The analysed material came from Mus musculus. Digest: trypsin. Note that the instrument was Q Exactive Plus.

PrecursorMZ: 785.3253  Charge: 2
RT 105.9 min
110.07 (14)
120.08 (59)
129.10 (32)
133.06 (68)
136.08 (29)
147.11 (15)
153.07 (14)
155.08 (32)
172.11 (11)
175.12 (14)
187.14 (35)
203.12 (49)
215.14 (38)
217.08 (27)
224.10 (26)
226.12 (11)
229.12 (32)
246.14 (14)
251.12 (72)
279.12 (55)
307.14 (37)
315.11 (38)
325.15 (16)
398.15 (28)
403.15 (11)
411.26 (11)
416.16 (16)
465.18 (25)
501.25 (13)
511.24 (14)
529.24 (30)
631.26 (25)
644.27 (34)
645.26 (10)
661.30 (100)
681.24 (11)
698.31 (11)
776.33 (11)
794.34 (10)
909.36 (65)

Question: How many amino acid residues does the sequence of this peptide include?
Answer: 14 residues in total.

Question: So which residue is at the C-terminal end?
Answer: Asparagine [N].

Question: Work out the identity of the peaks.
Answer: imm F (120.08); y1 (133.06); internal PG (155.08); internal TL-CO (187.14); internal TL (215.14); internal DT (217.08); y2-NH3 (229.12); y2 (246.14); a2 (251.12); b2 (279.12); internal PGC(cam) (315.11); internal ADTD (403.15); internal PGC(cam)T (416.16); b4 (465.18); internal PGC(cam)TL (529.24); y6-NH3 (644.27); y6 (661.30); y7 (776.33); b7 (794.34); b8 (909.36)

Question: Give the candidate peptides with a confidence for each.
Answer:
* FMADTDLDPGC(cam)TLN (90%)